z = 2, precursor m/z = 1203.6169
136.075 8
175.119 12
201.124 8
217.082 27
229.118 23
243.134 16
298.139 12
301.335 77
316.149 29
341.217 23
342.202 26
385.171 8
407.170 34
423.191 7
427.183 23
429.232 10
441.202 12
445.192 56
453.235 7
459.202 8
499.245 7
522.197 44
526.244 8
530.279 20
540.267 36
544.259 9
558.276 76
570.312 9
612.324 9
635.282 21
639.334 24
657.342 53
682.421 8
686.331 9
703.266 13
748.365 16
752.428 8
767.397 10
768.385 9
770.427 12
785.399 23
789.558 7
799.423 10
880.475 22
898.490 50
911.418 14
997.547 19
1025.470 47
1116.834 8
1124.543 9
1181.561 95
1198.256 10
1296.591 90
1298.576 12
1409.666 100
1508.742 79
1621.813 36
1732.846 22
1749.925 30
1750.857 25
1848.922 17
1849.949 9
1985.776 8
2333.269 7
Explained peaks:
175.119: y1 +R
407.170: y3 +CE
522.197: y4 +D
635.282: y5 +I
748.365: y6 +L
911.418: y7 +Y
1025.470: y8 +N
1124.543: y9 +V
1181.561: y10 +G
1296.591: y11 +D
1409.666: y12 +I
1508.742: y13 +V
1621.813: y14 +L
217.082: b2 +SE
316.149: b3 +V
445.192: b4 +E
558.276: b5 +L
657.342: b6 +V
785.399: b7 +Q
898.490: b8 +L
997.547: b9 +V
1732.846: y15-NH3
298.139: b3-H2O
427.183: b4-H2O
540.267: b5-H2O
639.334: b6-H2O
767.397: b7-H2O
768.385: b7-NH3
880.475: b8-H2O
530.279: a5
201.124: internal EV-CO
229.118: internal EV
243.134: internal EL
341.217: internal LVQ
342.202: internal VEL
136.075: imm. Y
Candidate peptides:
1. SEVELVQLVIDGVNYLIDCER [high]
Elemental formula: C105H172N26O36S
Calculated monoisotopic mass: 2405.2148 Da
Precursor error: +1.8 ppm
Cleavages seen: 18 of 20
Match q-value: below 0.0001
Precursor neutral mass: 2405.219 Da
Order not fixed by the main ion series: S1-E2, C19-E20

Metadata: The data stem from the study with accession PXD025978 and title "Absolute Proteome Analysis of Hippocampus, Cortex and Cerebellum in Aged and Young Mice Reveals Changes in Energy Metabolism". Origin (species): Mus musculus. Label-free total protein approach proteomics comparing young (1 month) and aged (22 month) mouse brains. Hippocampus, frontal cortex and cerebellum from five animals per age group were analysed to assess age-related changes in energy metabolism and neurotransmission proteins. Recorded for this sample: strain: C57BL/10J; extract: SDS lysate, MED FASP LysC and trypsin digest. Protease for the digest: trypsin. Data were collected with HCD fragmentation on Q Exactive HF.